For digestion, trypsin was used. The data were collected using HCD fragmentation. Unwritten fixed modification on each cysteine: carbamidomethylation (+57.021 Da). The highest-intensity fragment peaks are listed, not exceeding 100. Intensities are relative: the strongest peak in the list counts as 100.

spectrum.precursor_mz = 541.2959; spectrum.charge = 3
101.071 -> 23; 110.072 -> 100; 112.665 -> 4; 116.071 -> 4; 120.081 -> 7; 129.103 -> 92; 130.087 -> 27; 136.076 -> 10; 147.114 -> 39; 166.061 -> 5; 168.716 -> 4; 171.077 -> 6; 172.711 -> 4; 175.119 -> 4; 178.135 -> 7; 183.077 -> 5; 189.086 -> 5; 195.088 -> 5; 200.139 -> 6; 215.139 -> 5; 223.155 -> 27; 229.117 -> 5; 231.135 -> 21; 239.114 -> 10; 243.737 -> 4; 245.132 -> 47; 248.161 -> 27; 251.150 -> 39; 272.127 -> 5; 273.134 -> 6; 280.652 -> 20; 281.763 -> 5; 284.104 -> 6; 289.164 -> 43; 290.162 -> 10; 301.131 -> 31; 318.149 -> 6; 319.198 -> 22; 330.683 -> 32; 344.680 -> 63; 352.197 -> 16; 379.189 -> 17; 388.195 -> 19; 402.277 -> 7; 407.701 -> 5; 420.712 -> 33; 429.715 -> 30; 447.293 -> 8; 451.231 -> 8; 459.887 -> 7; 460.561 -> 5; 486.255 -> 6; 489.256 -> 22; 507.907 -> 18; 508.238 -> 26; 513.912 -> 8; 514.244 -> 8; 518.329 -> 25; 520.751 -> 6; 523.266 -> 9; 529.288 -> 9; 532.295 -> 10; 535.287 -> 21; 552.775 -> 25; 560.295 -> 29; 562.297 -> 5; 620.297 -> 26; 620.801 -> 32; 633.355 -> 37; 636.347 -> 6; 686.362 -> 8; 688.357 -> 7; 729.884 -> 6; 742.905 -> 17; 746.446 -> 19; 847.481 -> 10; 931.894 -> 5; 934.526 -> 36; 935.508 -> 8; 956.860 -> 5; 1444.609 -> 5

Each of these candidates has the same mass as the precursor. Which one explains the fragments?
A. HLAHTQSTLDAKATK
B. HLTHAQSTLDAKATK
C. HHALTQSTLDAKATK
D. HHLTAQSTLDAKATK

Option: B; peptide: HLTHAQSTLDAKATK. Match counts for b and y ions: 18 for A, 21 for B, 16 for C and 18 for D.

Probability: 99%
Fragment annotation:
- 101.07: imm. Q
- 110.07: imm. H
- 116.07: y2-NH3^2+
- 129.10: y1-H2O
- 130.09: y1-NH3
- 147.11: y1
- 171.08: internal-ST-H2O
- 189.09: internal-ST
- 200.14: internal-AK
- 215.14: internal-LT
- 223.16: a2
- 229.12: internal-LD
- 231.14: y2-NH3
- 239.11: internal-TH
- 245.13: b4^2+
- 248.16: y2
- 251.15: b2
- 280.65: b5^2+
- 319.20: y3
- 344.68: b6^2+
- 352.20: b3
- 379.19: b7-H2O^2+
- 388.20: b7^2+
- 429.72: b8-H2O^2+
- 447.29: y4
- 486.26: b9-H2O^2+
- 489.26: b4
- 518.33: y5
- 535.29: parent-H2O^3+
- 552.78: b10^2+
- 560.30: b5
- 633.36: y6
- 686.36: y13^2+
- 688.36: b6
- 742.91: y14^2+
- 746.45: y7
- 847.48: y8
- 934.53: y9